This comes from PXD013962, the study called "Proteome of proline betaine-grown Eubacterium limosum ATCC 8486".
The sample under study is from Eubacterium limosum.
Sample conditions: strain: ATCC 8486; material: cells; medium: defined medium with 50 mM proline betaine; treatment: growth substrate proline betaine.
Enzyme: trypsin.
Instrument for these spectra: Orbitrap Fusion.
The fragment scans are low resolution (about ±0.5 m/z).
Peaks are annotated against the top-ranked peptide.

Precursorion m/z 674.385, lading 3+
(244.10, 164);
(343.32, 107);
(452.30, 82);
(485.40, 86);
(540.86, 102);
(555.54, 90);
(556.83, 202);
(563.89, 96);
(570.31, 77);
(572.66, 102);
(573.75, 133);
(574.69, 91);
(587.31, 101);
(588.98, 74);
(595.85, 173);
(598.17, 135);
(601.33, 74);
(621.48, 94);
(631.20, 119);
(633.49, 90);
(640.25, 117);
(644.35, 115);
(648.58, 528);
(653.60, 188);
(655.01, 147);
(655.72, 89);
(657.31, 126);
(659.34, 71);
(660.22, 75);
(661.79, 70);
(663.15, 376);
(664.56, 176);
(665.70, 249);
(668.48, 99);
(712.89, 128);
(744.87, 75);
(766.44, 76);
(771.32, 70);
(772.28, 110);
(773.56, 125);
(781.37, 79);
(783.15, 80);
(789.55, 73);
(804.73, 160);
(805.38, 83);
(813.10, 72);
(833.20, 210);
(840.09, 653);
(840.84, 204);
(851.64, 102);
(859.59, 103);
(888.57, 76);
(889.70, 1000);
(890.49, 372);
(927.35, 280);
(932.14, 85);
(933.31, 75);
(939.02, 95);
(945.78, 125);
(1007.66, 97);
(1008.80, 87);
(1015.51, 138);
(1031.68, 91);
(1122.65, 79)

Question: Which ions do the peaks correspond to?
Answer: y2 +PK at 244.10; y3 +V at 343.32; y5 +AA at 485.40; y8 +TNA at 771.32; y16++ at 840.84; b7 at 781.37; b9 +LL at 1007.66; b10 +D at 1122.65; b15++ at 804.73; b16++ +A at 840.09; b17++ +V at 889.70; b4-NH3 at 452.30

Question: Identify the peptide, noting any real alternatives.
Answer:
  LLNQAQLLLDQTNAAAVPK	high